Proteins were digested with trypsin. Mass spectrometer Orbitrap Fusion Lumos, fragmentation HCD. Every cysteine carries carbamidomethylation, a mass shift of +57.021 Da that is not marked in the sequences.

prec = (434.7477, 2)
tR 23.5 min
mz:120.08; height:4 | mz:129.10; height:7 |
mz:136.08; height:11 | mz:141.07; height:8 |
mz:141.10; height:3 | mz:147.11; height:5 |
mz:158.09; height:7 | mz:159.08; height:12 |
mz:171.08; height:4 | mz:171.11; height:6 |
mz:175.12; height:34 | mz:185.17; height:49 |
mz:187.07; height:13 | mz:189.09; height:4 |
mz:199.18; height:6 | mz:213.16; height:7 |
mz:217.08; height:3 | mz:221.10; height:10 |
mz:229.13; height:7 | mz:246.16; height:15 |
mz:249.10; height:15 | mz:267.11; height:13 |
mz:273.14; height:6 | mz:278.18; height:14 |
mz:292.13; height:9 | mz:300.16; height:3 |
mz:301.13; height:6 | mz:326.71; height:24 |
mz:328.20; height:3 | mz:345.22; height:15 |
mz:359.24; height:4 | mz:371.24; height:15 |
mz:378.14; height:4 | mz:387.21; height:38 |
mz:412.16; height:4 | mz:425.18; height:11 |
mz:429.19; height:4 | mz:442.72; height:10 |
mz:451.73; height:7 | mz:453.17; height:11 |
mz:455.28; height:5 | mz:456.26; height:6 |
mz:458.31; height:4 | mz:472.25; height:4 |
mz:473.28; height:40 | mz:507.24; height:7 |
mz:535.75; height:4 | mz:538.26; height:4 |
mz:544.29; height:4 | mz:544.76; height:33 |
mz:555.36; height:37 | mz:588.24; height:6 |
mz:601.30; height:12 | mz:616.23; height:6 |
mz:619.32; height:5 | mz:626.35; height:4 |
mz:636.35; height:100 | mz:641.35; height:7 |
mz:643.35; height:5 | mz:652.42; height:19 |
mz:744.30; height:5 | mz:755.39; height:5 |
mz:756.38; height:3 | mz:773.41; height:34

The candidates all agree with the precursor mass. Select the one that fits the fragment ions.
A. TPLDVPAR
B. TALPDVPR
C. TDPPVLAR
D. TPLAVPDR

TDPPVLAR, candidate C.

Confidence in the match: 0.99
Labelled peaks: 555.36: y5 | 175.12: y1 | 326.71: y6^2 | 652.42: y6 | 246.16: y2 | 278.18: y5^2 | 158.09: y1-17 | 229.13: y2-17 | 189.09: a2 | 359.24: y3 | 458.31: y4 | 217.08: b2
Likely also present: VLGEEHYQVAR/3 at m/z 434.23, with 213.16: b2 | 345.22: y3 | 473.28: y4 | 636.35: y5 | 773.41: y6